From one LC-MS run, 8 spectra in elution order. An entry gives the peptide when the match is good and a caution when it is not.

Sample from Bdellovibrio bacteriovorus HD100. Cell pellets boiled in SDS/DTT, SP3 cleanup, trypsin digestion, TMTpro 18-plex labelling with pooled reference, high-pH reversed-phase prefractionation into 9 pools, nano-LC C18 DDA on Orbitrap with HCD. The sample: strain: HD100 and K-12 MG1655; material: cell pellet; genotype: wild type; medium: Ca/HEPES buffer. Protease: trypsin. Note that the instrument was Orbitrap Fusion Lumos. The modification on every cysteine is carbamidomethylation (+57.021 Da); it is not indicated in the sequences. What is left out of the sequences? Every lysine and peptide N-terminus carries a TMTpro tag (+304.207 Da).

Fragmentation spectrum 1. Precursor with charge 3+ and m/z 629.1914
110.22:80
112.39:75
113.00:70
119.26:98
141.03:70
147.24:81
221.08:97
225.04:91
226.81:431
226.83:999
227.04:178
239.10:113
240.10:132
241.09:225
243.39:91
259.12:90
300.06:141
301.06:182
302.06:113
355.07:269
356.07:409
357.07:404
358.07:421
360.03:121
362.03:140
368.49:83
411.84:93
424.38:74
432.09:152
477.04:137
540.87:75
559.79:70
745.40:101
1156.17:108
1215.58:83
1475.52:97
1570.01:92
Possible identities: unassigned

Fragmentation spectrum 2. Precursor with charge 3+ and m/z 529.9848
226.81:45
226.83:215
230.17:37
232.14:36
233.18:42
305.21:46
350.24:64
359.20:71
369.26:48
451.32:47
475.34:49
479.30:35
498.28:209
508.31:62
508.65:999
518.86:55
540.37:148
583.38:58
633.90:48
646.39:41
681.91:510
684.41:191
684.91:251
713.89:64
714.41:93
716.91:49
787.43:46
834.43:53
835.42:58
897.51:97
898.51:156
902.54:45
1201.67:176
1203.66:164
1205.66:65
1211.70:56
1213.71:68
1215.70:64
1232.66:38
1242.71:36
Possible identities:
1. KVLSETM(+15.99)R (leaning)
Fragment annotation:
| m/z | ion |
|---|---|
| 305.21 | whole tag |
| 359.20 | y3-CH4SO |
| 369.26 | b1(2+) |
| 475.34 | b3(2+) |
| 508.65 | precursor-CH4SO(3+) |
| 518.86 | b4(2+) |
| 583.38 | b5(2+) |
| 633.90 | b6(2+) |
| 787.43 | y7-CH4SO |

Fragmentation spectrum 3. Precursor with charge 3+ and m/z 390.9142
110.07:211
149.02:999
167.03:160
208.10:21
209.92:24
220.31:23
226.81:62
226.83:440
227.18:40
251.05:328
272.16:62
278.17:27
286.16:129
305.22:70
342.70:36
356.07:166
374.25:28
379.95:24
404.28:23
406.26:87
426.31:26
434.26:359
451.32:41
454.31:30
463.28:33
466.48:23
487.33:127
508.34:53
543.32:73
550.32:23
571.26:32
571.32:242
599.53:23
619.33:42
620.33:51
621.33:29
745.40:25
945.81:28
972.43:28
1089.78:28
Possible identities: no reliable match

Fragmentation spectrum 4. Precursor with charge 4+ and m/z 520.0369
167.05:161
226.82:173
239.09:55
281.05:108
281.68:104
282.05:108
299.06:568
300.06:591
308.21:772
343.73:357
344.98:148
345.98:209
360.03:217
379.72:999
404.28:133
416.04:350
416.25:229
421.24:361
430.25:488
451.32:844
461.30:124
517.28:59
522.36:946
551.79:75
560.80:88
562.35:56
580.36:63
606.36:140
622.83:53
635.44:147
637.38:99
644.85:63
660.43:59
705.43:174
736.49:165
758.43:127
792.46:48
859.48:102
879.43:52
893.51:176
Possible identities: no reliable match

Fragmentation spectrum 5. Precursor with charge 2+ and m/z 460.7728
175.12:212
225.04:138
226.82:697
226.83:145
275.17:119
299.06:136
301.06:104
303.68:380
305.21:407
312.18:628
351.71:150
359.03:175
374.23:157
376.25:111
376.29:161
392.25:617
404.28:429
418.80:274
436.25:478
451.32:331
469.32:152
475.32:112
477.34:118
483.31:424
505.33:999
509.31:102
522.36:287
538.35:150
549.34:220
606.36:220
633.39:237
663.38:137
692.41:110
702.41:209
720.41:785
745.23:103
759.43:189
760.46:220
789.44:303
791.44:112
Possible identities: none found

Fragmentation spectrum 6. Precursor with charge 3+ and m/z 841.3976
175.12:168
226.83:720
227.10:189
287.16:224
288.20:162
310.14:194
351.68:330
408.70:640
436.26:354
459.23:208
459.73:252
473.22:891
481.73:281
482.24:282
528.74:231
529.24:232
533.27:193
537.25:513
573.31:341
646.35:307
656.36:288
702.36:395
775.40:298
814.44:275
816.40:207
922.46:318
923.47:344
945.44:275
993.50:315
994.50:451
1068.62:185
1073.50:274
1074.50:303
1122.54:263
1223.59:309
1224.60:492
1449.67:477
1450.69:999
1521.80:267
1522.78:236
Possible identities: none found

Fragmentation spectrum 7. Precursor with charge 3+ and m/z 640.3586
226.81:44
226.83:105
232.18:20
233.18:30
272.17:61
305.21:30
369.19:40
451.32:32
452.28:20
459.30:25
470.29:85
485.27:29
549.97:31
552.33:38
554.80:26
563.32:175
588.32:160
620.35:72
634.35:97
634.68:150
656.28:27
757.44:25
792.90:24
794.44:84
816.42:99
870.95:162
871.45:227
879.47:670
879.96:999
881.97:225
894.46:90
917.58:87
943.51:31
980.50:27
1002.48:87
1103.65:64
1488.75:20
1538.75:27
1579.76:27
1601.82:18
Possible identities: unassigned

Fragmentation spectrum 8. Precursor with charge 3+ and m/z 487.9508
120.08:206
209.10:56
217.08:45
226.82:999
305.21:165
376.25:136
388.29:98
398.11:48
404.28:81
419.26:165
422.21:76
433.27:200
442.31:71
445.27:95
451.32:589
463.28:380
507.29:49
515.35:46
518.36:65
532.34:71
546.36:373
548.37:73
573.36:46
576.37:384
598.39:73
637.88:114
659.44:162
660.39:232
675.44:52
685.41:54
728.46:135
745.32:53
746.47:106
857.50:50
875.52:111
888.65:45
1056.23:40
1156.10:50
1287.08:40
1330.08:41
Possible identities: no reliable match